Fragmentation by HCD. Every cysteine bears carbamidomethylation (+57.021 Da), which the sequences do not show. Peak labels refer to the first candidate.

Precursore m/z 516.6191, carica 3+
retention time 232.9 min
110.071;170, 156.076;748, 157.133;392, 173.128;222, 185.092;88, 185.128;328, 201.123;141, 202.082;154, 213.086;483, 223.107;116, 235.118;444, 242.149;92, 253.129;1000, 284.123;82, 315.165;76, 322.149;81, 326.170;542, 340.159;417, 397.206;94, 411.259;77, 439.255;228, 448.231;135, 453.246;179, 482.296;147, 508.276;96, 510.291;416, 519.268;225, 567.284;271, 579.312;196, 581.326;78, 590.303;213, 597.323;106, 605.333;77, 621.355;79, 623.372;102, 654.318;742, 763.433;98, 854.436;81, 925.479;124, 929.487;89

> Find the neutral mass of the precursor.
The value is 1546.835 Da, the product of (m/z − 1.00728) and 3.

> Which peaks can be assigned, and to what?
156.076: y1
253.129: y2
340.159: y3
453.246: y4
567.284: y5
654.318: y6
854.436: y8
925.479: y9
185.128: b2
397.206: b4
510.291: b5
623.372: b6
235.118: y2-H2O
322.149: y3-H2O
763.433: b8-H2O
157.133: a2
482.296: a5
173.128: internal SI-CO
185.092: internal SP
201.123: internal SI
202.082: internal SN
213.086: internal PD
284.123: internal APD
315.165: internal ISN
326.170: internal PDL
439.255: internal PDLL
597.323: internal PDLLAS
110.071: imm(H)

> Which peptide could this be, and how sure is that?
LAPDLLASISNISPH
Chance of being right: 0.99

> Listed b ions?
b2, b4, b5 and b6.

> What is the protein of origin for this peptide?
Msx2-interacting protein (SPEN, Q96T58), residues 3642 to 3656.

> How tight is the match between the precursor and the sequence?
Taking 516.6191 as the calculated m/z, the error equals 0.0 ppm.

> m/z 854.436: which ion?
It is y8 at m/z 854.436: the last 8 residues (SISNISPH), charge 1+.